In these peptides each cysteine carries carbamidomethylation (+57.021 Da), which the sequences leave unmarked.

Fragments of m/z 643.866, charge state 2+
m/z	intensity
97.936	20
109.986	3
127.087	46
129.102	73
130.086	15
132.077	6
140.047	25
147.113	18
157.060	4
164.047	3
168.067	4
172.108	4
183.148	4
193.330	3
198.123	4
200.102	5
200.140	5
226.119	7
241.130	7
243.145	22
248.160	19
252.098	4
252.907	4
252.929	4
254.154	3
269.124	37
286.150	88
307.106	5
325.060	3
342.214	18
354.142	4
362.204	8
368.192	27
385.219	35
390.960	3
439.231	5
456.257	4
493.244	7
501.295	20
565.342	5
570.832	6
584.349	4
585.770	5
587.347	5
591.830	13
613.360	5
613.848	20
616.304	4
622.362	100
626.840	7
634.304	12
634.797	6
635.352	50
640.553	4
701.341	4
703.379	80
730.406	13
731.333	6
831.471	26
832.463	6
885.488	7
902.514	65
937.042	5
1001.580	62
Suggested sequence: (carb)-NKVAKPLMNTK (likely)
Observed mass: 1285.717 Da
Identified fragments: 147.113 y1 +K, 248.160 y2 +T, 362.204 y3 +N, 493.244 y4 +M, 703.379 y6 +PL, 831.471 y7 +K, 902.514 y8 +A, 1001.580 y9 +V, 501.295 y9^2, 565.342 y10^2 +K, 286.150 b2 +(carb)-NK, 385.219 b3 +V, 456.257 b4 +A, 584.349 b5 +K, 129.102 y1-H2O, 130.086 y1-NH3, 885.488 y8-NH3, 269.124 b2-NH3, 368.192 b3-NH3, 439.231 b4-NH3, 635.352 prec-NH3^2, 200.140 internal AK

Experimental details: Species: Nematostella vectensis. The proteins underwent trypsin digestion. Instrument used: Q Exactive. Fragmentation used: HCD.